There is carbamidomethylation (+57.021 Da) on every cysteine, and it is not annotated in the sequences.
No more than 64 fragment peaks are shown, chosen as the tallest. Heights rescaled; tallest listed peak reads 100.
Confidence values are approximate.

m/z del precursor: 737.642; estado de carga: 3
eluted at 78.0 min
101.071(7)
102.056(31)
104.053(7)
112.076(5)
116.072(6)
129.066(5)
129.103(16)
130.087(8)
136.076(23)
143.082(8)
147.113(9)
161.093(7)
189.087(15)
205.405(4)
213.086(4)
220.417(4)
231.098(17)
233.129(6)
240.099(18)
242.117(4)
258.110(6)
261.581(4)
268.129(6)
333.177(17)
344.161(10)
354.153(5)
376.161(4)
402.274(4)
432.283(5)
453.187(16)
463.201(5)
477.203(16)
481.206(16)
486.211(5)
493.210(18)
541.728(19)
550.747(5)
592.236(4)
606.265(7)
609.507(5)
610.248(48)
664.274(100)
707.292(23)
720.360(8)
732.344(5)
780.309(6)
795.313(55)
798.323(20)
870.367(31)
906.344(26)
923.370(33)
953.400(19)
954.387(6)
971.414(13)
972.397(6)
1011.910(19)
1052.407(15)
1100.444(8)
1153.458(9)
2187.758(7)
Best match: STPPGNDEPYTEQMGNCGEK, probability 0.99
Elemental formula: C89H135N25O37S2 | Theoretical neutral mass: 2209.8892 Da | Matched intensity: 72% | Cleavages seen: 10 of 19
Peak identities:
147.11	y1 +K
333.18	y3 +GE
493.21	y4 +C
664.27	y6 +GN
795.31	y7 +M
923.37	y8 +Q
1052.41	y9 +E
1153.46	y10 +T
707.29	y12^2 +PY
1011.91	y18^2
189.09	b2 +ST
798.32	b8
129.10	y1-H2O
130.09	y1-NH3
906.34	y8-NH3
453.19	y8-H2O^2
954.39	y17-H2O^2
268.13	b3-H2O
780.31	b8-H2O
161.09	a2
213.09	internal TE-H2O
231.10	internal TE
240.10	internal EQ-H2O
258.11	internal EQ
481.21	internal PPGND
610.25	internal PPGNDE
101.07	immonium Q
102.06	immonium E
104.05	immonium M
136.08	immonium Y

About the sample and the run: The sample derives from Homo sapiens. Experimental condition: material: colorectal tissue, microdissected cells (FFPE); clinical group: adenoma. Ions fragmented via HCD.